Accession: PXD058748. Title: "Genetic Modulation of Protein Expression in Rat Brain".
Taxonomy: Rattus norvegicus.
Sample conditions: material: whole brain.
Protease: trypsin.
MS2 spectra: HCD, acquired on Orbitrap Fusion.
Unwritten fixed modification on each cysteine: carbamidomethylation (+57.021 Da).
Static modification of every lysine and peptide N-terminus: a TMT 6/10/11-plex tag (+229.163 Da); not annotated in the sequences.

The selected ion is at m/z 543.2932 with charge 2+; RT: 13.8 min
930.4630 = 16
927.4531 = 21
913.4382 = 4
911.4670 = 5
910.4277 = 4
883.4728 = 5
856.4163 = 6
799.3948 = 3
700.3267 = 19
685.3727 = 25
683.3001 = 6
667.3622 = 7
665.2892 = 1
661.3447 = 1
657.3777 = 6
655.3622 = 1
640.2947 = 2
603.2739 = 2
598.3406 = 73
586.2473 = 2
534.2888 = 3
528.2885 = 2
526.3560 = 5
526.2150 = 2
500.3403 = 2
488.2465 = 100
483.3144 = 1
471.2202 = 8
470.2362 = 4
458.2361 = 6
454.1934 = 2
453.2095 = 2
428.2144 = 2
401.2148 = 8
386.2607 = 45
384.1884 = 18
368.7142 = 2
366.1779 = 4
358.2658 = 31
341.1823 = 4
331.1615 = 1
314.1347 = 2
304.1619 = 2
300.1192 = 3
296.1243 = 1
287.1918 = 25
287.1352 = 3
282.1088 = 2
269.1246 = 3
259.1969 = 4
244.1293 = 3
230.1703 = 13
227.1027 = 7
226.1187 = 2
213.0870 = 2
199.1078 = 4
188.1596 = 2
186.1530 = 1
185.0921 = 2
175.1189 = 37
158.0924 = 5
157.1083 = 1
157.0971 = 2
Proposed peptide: GVPDSPER (0.99)
Molecular formula: C43[13C]4H77N12[15N]O16 | Theoretical neutral mass: 1084.5716 Da | Cleavages seen: 7 of 7 | Protein match: Glutamate decarboxylase 1 (Gad1, P18088) | Position in protein: 523-530 | Measured neutral mass: 1084.572 Da | Order not fixed by the main ion series: none
Labelled peaks:
* 157.0971 = int. SP-CO
* 157.1083 = y1-H2O
* 158.0924 = y1-NH3
* 175.1189 = y1
* 185.0921 = int. SP
* 199.1078 = int. PE-CO
* 213.0870 = int. PD
* 227.1027 = int. PE
* 230.1703 = whole tag
* 259.1969 = a1
* 282.1088 = int. PDS-H2O
* 287.1352 = y2-NH3
* 287.1918 = b1
* 296.1243 = int. SPE-H2O
* 300.1192 = int. PDS
* 304.1619 = y2
* 314.1347 = int. SPE
* 358.2658 = a2
* 384.1884 = y3-NH3
* 386.2607 = b2
* 401.2148 = y3
* 470.2362 = y4-H2O
* 471.2202 = y4-NH3
* 483.3144 = b3
* 488.2465 = y4
* 526.2150 = int. PDSPE
* 534.2888 = precursor-H2O²⁺
* 586.2473 = y5-NH3
* 598.3406 = b4
* 603.2739 = y5
* 657.3777 = a5
* 667.3622 = b5-H2O
* 683.3001 = y6-NH3
* 685.3727 = b5
* 700.3267 = y6
* 799.3948 = y7
* 883.4728 = a7
* 911.4670 = b7